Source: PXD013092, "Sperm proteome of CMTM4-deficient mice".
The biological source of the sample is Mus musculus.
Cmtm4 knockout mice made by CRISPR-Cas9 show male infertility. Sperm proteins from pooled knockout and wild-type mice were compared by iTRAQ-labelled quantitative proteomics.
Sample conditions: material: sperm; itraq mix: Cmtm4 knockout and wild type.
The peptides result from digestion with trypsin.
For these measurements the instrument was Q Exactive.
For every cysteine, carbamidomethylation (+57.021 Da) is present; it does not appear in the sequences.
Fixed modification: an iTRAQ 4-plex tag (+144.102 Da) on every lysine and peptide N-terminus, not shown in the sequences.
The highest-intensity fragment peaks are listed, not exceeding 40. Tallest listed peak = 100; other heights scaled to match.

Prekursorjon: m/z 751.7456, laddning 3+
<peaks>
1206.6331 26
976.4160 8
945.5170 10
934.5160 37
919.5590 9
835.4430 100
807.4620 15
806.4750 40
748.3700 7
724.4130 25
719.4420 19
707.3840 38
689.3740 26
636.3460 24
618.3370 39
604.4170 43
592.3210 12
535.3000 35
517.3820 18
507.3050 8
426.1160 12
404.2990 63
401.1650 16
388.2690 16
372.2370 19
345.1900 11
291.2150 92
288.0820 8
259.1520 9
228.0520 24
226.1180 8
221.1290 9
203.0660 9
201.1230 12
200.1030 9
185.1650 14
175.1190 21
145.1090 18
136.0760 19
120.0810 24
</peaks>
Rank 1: NLYTAQVIGDDLSDSLIK (almost certain, 99%)
Modified residues: only the fixed ones
Molecular formula: C94[13C]6H165N23[15N]2O33
Calculated monoisotopic mass: 2252.2144 Da
Error: +0.3 ppm
Intensity explained: 77%
Protein's organism: Mus musculus
Peaks accounted for:
| m/z | ion |
|---|---|
| 136.08 | imm. Y |
| 145.11 | whole tag |
| 200.10 | int AQ |
| 201.12 | int LS |
| 203.07 | int SD |
| 259.15 | b(1) |
| 288.08 | int GDD |
| 291.22 | y(1) |
| 372.24 | b(2) |
| 401.17 | int IGDD |
| 404.30 | y(2) |
| 507.31 | a(3) |
| 517.38 | y(3) |
| 535.30 | b(3) |
| 604.42 | y(4) |
| 618.34 | b(4)-H2O |
| 636.35 | b(4) |
| 689.37 | b(5)-H2O |
| 707.38 | b(5) |
| 719.44 | y(5) |
| 806.48 | y(6) |
| 835.44 | b(6) |
| 919.56 | y(7) |
| 934.52 | b(7) |
| 1206.63 | y(10) |